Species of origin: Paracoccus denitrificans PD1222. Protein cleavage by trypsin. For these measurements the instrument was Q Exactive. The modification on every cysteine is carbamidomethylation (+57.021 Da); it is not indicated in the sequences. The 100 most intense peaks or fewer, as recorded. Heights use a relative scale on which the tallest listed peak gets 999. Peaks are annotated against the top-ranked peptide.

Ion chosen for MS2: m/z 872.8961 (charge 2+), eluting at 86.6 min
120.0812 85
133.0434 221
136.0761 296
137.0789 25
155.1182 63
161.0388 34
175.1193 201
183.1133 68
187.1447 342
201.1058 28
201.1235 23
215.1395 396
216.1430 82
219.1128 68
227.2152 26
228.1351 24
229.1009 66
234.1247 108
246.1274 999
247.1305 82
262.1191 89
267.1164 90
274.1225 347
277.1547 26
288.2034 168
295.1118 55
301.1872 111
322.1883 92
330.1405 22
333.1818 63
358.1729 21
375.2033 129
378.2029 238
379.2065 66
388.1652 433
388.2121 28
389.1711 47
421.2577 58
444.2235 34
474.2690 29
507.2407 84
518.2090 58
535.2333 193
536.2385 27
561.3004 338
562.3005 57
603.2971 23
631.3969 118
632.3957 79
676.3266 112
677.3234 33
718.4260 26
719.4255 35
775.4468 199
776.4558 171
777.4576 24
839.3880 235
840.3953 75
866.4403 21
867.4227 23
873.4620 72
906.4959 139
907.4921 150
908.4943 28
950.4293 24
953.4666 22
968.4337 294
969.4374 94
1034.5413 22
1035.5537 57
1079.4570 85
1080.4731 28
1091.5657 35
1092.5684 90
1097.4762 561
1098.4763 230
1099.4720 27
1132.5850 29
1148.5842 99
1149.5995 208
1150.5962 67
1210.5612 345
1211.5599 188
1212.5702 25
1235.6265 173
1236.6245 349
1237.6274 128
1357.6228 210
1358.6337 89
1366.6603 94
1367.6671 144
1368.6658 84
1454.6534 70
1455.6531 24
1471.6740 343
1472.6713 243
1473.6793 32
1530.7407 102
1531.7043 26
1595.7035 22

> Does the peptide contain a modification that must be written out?
No, there is none to report.

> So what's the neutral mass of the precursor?
The expression (m/z − 1.00728) × 2 evaluates to 1743.778 Da.

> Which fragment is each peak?
* 120.0812 = imm(F)
* 133.0434 = a1+
* 136.0761 = imm(Y)
* 137.0789 = imm(Y) isotope
* 175.1193 = y1+
* 228.1351 = internal IN
* 234.1247 = internal NF-CO
* 246.1274 = a2+
* 247.1305 = a2+ isotope
* 262.1191 = internal NF
* 274.1225 = b2+
* 288.2034 = y2+
* 375.2033 = internal INF
* 388.1652 = b3+
* 389.1711 = b3+ isotope
* 474.2690 = y4+
* 507.2407 = a4+
* 518.2090 = b4-NH3+
* 535.2333 = b4+
* 536.2385 = b4+ isotope
* 561.3004 = y5+
* 562.3005 = y5+ isotope
* 676.3266 = y6+
* 839.3880 = y7+
* 840.3953 = y7+ isotope
* 950.4293 = y8-H2O+
* 968.4337 = y8+
* 969.4374 = y8+ isotope
* 1079.4570 = y9-H2O+
* 1097.4762 = y9+
* 1098.4763 = y9+ isotope
* 1099.4720 = y9+ 2nd isotope
* 1210.5612 = y10+
* 1211.5599 = y10+ isotope
* 1212.5702 = y10+ 2nd isotope
* 1357.6228 = y11+
* 1358.6337 = y11+ isotope
* 1454.6534 = y12-NH3+
* 1455.6531 = y12-NH3+ isotope
* 1471.6740 = y12+
* 1472.6713 = y12+ isotope
* 1473.6793 = y12+ 2nd isotope

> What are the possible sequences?
1. CINFLEEYDSGEIR: 99%

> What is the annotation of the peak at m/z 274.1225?
m/z: 274.1225 | Ion: b2+ | Description: the first 2 residues (CI), charge 1+

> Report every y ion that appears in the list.
y1, y2, y4, y5, y6, y7, y8, y9, y10, y11 and y12.

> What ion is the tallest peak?
Assignment for m/z 246.1274: a2+, i.e. the first 2 residues (CI), charge 1+, minus CO.